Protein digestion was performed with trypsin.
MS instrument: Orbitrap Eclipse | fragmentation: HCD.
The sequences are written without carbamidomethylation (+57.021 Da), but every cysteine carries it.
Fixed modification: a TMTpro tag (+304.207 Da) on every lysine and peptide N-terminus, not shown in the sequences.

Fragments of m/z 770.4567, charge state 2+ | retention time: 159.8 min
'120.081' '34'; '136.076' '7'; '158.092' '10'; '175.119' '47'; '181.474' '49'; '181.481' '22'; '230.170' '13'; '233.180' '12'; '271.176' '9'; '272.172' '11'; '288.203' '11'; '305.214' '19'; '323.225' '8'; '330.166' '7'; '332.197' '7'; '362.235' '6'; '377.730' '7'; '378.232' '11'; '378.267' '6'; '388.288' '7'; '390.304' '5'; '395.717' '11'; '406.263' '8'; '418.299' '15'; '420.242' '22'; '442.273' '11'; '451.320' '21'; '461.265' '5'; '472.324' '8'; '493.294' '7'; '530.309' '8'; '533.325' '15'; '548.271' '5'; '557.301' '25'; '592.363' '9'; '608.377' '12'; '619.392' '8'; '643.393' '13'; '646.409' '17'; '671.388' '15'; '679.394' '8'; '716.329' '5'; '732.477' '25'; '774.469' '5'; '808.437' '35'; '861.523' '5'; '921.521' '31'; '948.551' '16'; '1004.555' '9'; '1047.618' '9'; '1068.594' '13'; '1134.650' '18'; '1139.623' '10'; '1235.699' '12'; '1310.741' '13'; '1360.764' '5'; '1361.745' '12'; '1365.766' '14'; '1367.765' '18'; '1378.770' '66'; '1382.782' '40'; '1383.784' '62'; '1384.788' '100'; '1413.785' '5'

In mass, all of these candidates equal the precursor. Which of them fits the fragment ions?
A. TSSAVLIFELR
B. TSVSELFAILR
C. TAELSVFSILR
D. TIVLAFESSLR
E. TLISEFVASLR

Result: B, TSVSELFAILR.

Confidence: very strong
Annotated peaks:
120.081: immonium F
158.092: y1-NH3
175.119: y1
271.176: y2-NH3
288.203: y2
305.214: tag ion
330.166: internal SEL
332.197: internal LFA
378.267: a1
406.263: b1
472.324: y4
493.294: b2
592.363: b3
619.392: y5
679.394: b4
732.477: y6
808.437: b5
861.523: y7
921.521: b6
948.551: y8
1047.618: y9
1068.594: b7
1134.650: y10
1139.623: b8